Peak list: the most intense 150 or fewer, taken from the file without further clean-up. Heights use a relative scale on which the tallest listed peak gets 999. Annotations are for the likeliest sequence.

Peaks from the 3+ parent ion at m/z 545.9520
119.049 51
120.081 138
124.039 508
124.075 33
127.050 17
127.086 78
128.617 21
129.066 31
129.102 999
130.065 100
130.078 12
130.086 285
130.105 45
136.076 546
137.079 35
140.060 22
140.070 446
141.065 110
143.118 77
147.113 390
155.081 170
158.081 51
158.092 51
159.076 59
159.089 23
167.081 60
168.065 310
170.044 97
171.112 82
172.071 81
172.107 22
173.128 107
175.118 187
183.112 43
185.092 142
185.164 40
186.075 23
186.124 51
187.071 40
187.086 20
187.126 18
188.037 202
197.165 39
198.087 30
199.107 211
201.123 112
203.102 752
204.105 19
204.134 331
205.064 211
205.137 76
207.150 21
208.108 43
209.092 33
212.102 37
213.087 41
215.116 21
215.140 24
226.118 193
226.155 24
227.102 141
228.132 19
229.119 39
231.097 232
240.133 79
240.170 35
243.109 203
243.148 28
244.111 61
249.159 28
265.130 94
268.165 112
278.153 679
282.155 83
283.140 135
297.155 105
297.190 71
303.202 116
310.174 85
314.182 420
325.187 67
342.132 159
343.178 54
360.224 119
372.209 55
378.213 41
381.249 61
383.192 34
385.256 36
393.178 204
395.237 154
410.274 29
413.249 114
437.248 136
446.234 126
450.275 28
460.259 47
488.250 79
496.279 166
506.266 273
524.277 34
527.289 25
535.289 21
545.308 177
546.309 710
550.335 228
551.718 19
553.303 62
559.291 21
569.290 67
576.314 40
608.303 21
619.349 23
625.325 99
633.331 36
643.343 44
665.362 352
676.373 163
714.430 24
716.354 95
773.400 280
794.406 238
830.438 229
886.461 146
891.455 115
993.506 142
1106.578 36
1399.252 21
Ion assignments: y1-H2O (129.102), y1-NH3 (130.086), Y immonium (136.076), Y immonium isotope (137.079), y1 (147.113), a2 (203.102), a2 isotope (204.105), internal GPG (212.102), b2-H2O (213.087), b2 (231.097), internal PGI (268.165), y2 (278.153), y5++ (310.174), internal GPGI (325.187), y7-H2O++ (378.213), internal PGIL (381.249), y3 (393.178), internal GNKL (413.249), y4-H2O (488.250), internal PGILD (496.279), y4 (506.266), y5 (619.349), b6-H2O (625.325), b6 (643.343), y6 (676.373), y8 (830.438), y9 (993.506), y10 (1106.578)
Top hit: TEGNKLYGPGILDMK
Posterior probability: 0.99
PTMs: none | Calculated mass: 1634.8338 Da | Share of listed intensity explained: 37% | From protein: Peptidase M20/M25/M40 family protein (BG04_2619, A0A0B6AJM8) | Protein's organism: Priestia megaterium | Precursor neutral mass: 1634.834 Da
Probably mixed in: ISPEDIVYR, charge 2, m/z 546.29; its peaks: y1 (175.118), b2 (201.123), y3 (437.248), y4 (550.335), y5 (665.362), y6 (794.406), y7 (891.455)

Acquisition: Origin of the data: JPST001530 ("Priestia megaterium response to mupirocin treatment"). Taxon: Priestia megaterium NBRC 15308 = ATCC 14581. Recorded for this sample: strain: NBRC 15308 (ATCC 14581). The peptides come from proteins digested with trypsin. Measured on Q Exactive.